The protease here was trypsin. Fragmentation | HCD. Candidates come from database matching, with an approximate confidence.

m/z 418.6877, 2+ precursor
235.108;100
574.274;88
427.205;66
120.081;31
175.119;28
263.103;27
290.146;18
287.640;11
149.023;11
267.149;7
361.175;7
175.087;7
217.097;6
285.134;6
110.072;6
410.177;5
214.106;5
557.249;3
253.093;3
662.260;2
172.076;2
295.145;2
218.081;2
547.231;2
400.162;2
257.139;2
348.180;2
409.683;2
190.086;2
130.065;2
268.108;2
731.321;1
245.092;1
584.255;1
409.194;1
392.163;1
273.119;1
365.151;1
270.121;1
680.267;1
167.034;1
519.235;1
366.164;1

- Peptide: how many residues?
  Peptide length = 6 residues.

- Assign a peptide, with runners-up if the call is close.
  DFFHDR - confident, 99%

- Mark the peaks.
  y1 = 175.119 | y2 = 290.146 | y3 = 427.205 | y4 = 574.274 | y4++ = 287.640 | y5++ = 361.175 | b2 = 263.103 | b4 = 547.231 | b5 = 662.260 | y2-NH3 = 273.119 | y3-H2O = 409.194 | y4-NH3 = 557.249 | b2-H2O = 245.092 | b3-H2O = 392.163 | a2 = 235.108 | a4 = 519.235 | precursor-H2O++ = 409.683 | internal HD = 253.093 | internal FH-CO = 257.139 | internal FF-CO = 267.149 | internal FH = 285.134 | internal FF = 295.145 | internal FHD = 400.162 | immonium H = 110.072 | immonium F = 120.081

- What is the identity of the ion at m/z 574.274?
  The peak at m/z 574.274 is the ion y4, which here means the last 4 residues (FHDR), charge 1+.

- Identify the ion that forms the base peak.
  m/z 235.108 corresponds to a2, i.e. the first 2 residues (DF), charge 1+, minus CO.

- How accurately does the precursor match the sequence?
  Taking 418.6879 as the calculated m/z, the error equals -0.5 ppm.

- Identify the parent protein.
  Ubiquitin carboxyl-terminal hydrolase 19 (USP19, O94966), residues 523 to 528.